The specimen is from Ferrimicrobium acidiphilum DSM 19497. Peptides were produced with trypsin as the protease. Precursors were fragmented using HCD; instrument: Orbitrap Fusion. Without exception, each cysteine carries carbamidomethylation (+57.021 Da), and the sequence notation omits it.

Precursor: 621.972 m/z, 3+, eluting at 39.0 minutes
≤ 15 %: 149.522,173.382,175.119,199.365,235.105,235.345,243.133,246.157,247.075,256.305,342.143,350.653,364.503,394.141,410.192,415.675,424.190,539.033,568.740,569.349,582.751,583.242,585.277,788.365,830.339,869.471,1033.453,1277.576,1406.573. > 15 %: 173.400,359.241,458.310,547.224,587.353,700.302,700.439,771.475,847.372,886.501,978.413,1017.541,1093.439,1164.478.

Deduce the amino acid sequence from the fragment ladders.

The uncharged mass of the precursor at m/z 621.972 (3+) is 1862.894 Da.

y ions, from the C-terminus, starting at water plus a proton (19.018):
y1 175.119: +156.101 = R
y2 246.157: +71.038 = A
y3 359.241: +113.084 = L/I
y4 458.310: +99.069 = V
y5 587.353: +129.043 = E
y6 700.439: +113.086 = L/I
y7 771.475: +71.036 = A
y8 886.501: +115.026 = D
y9 1017.541: +131.040 = M
MH+ exceeds the last y ion by 846.36, corresponding to residues not identified by this step

b ions in order from the N-terminus, measured from a proton (1.007):
b(n) 585.277: +584.270 = residues not identified by this step
b(n) 700.302: +115.025 = D
b(n) 847.372: +147.070 = F
b(n) 978.413: +131.041 = M
b(n) 1093.439: +115.026 = D
b(n) 1164.478: +71.039 = A

The steps fix <gap 584.270>DFMDALEVLAR, where a mass stands for residues that they leave open. Each L may be isoleucine.

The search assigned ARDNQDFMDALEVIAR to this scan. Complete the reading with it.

ARDNQ accounts for the 584.270 gap (calc. 584.267).
Its calculated mass is 1862.894 Da, and the precursor gives 1862.894.

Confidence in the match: 99%
Explained peaks:
mz,ion
587.35,y5+
886.50,y8+
847.37,b7+
700.30,b6+
700.44,y6+
1164.48,b10+
458.31,y4+
771.48,y7+
1017.54,y9+
1093.44,b9+
359.24,y3+
547.22,b9++
978.41,b8+
246.16,y2+
350.65,b6++
424.19,b7++
247.08,internal-MD
585.28,b5+
175.12,y1+
415.68,b7-NH3++
243.13,internal-LE
394.14,internal-DFM
830.34,b7-NH3+
869.47,y8-NH3+
342.14,b6-NH3++